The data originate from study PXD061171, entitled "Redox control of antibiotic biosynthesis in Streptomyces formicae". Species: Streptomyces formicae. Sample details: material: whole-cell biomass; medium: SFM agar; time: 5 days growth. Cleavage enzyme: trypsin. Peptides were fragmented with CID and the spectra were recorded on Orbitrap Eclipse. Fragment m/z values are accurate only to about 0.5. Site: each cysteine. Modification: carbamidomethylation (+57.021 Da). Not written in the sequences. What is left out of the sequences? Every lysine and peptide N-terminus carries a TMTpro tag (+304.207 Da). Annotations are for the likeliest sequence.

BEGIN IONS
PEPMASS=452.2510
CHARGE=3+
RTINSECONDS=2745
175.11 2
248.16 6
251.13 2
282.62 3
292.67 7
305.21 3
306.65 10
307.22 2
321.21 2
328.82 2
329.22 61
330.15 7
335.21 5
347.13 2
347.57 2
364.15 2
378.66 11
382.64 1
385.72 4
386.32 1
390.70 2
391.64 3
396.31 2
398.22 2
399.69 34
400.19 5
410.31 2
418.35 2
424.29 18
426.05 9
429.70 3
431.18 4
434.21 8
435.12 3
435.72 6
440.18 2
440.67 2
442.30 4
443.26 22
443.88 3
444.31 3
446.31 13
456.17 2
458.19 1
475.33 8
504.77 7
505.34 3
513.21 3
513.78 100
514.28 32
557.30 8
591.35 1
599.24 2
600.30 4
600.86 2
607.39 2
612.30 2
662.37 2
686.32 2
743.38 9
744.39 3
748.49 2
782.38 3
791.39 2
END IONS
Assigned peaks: 306.65 is b(3) 2+ | 329.22 is y(3) | 399.69 is b(5) 2+ | 426.05 is y(4)-H2O | 446.31 is parent-H2O 3+ | 475.33 is b(2) | 513.78 is b(7) 2+ | 557.30 is y(5) | 612.30 is b(3) | 686.32 is y(6) | 743.38 is y(7) | 744.39 is y(7) iso1
Assignment: LGHGEIDPGR [99%]
PTMs: only the fixed ones
Chemical formula: C52[13C]7H96N16[15N]2O18
Precursor mass error: -1.0 ppm
Bond coverage: 5 of 9
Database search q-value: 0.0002
Protein match: Ribose ABC transport system, ATP-binding protein RbsA (KY5_6926, A0A291QKE3)
Residues: 132-141
Order not fixed by the main ion series: L1-G2, I6-D7, P8-R10